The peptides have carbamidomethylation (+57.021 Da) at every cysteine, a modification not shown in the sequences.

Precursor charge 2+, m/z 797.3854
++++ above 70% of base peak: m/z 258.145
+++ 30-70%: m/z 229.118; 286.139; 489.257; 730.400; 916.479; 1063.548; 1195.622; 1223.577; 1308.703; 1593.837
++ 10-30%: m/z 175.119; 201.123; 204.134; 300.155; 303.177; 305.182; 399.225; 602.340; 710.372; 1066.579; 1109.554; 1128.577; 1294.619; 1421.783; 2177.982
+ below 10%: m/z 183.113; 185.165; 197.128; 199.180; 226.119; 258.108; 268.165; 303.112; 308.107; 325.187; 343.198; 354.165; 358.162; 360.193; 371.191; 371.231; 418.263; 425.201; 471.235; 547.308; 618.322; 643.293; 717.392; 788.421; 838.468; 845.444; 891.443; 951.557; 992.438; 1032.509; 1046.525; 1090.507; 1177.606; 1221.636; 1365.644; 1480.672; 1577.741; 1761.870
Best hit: LDAACFWQIWQR - high, 99%
Modified residues: only the fixed ones; Intensity explained: 40%; Cleavages seen: 11 of 11; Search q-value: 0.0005; Source protein: Secretagogin (Scgn, Q91WD9); Precursor neutral mass: 1592.756 Da; Order not shown by the fragments: none
Assignments: 175.119 (y1+), 201.123 (a2+), 229.118 (b2+), 258.108 (int. DAA), 300.155 (b3+), 303.112 (int. AAC), 303.177 (y2+), 343.198 (a4+), 371.191 (b4+), 489.257 (y3+), 602.340 (y4+), 730.400 (y5+), 916.479 (y6+), 992.438 (b8+), 1046.525 (y7-NH3+), 1063.548 (y7+), 1223.577 (y8+), 1294.619 (y9+), 1365.644 (y10+), 1480.672 (y11+)

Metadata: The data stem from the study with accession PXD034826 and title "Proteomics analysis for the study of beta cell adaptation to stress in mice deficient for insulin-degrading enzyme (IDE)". Sample origin: Mus musculus. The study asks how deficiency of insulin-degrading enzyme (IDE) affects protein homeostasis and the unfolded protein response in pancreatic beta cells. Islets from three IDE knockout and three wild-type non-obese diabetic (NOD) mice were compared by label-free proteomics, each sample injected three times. Digestion was done with trypsin. Run on timsTOF. Fragment peaks have been charge-reduced to 1+ wherever their charge could be determined.